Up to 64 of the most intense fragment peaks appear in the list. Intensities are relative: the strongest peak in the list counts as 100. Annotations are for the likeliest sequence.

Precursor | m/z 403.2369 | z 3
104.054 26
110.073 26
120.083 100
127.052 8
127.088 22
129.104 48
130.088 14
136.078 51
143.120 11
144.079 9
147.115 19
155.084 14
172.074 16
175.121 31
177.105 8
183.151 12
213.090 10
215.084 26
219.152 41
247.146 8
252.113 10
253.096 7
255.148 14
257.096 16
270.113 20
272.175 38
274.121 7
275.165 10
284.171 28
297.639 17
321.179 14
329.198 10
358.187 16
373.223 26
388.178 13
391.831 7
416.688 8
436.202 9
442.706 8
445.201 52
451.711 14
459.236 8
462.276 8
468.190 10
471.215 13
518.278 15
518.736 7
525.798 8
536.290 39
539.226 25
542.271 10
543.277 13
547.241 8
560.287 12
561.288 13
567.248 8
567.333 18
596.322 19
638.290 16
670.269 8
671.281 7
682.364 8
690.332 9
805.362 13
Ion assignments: 110.073 imm H, 129.104 y1-H2O, 130.088 y1-NH3, 144.079 a2, 147.115 y1, 172.074 b2, 275.165 y5-H2O^2, 462.276 y8^2, 567.333 y5, 682.364 y6
Proposed peptide: NGIIKDPSVHK
P(correct): 99%
Chemical formula: C53H90N16O16; Monoisotopic mass: 1206.6721 Da; Precursor error: +13.9 ppm; Bond coverage: 5 of 10; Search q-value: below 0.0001
Looks chimeric with: TNHDAMYTPR (3+), giving 175.121 y1, 272.175 y2, 373.223 y3, 468.190 b4, 536.290 y4, 539.226 b5, 670.269 b6

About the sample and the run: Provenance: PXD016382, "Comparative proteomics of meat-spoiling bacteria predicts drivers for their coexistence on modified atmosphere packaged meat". The protease used was trypsin. Measured on Q Exactive HF-X (HCD).